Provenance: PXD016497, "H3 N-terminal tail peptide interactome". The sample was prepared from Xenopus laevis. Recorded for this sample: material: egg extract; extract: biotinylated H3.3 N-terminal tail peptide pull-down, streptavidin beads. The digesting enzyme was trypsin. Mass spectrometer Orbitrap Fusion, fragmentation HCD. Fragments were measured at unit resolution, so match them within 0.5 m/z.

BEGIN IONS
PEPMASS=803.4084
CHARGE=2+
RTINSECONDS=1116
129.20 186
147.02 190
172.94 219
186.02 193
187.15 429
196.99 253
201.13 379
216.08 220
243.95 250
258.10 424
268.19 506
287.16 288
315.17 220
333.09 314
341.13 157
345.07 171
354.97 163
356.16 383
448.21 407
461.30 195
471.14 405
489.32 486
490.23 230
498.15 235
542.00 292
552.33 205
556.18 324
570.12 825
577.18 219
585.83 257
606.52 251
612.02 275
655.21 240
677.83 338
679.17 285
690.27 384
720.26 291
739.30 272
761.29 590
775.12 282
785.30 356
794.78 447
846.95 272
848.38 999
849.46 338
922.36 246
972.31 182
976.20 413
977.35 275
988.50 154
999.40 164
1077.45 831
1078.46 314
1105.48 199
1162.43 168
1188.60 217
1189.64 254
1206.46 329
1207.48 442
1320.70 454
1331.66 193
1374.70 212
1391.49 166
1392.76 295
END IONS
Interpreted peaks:
y1 147.02
y4 489.32
y6 690.27
y7 761.29
y8 848.38
y10 1077.45
y11 1206.46
y12 1320.70
y13 1391.49
b13 1331.66
b2-H2O 196.99
a2 187.15
a3 258.10
p-H2O++ 794.78
y8 M+1 849.46
y10 M+1 1078.46
What it could be:
1. LTANETQSASNTLQK [almost certain]
Modified residues: none | Elemental formula: C65H112N20O27 | Error: +1.0 ppm | Explained intensity: 34% | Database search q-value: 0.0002 | Observed mass: 1604.802 Da